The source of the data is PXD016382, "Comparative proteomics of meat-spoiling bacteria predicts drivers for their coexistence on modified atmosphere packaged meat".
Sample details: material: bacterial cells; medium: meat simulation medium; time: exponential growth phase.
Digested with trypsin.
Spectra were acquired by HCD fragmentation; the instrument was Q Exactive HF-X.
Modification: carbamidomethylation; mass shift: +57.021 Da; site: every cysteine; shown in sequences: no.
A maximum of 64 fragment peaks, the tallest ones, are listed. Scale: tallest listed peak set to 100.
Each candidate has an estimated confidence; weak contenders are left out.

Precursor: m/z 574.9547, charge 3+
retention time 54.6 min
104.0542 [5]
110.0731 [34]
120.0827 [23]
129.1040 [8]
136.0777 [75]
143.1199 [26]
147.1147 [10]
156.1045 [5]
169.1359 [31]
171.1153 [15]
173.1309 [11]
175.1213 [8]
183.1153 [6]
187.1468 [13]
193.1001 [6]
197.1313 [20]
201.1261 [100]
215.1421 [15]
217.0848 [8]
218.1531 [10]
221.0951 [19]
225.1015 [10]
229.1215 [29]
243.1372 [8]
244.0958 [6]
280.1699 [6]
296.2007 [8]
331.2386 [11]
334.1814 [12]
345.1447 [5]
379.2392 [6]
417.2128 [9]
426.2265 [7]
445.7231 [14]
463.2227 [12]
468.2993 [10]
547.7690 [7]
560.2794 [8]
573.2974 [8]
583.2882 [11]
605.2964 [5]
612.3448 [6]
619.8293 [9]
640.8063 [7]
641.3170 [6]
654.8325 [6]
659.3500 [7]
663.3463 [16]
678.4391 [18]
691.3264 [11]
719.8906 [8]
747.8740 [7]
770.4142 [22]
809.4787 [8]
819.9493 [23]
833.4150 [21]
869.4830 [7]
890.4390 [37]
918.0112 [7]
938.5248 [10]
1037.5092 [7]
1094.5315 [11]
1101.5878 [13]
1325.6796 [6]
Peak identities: {"y1 +R": 175.1213, "y3 +NH": 426.2265, "y4 +F": 573.2974, "y6(2+) +PY": 417.2128, "y7(2+) +G": 445.7231, "y8 +F": 1037.5092, "y9 +G": 1094.5315, "y9(2+)": 547.7690, "y10(2+) +A": 583.2882, "y11(2+) +D": 640.8063, "y12(2+) +T": 691.3264, "y13(2+) +I": 747.8740, "b2 +DI": 229.1215, "b8": 833.4150, "b9 +G": 890.4390, "a2": 201.1261, "int(IT-CO)": 187.1468, "int(IT-H2O)": 197.1313, "int(IT)": 215.1421, "int(TD)": 217.0848, "int(DAG)": 244.0958, "int(TDAG)": 345.1447, "immonium H": 110.0731, "immonium F": 120.0827, "immonium Y": 136.0777}
Proposed peptide: DIITDAGFGPYFNHR
ID confidence: almost certain, 99%
Runners-up: none in contention
Modifications: none | Chemical formula: C79H111N21O23 | Mass error: +15.1 ppm | Explained intensity: 54% | Bond coverage: 11 of 14 | Observed mass: 1721.842 Da | Residues the ladder does not order: D1-I2, P10-Y11, N13-H14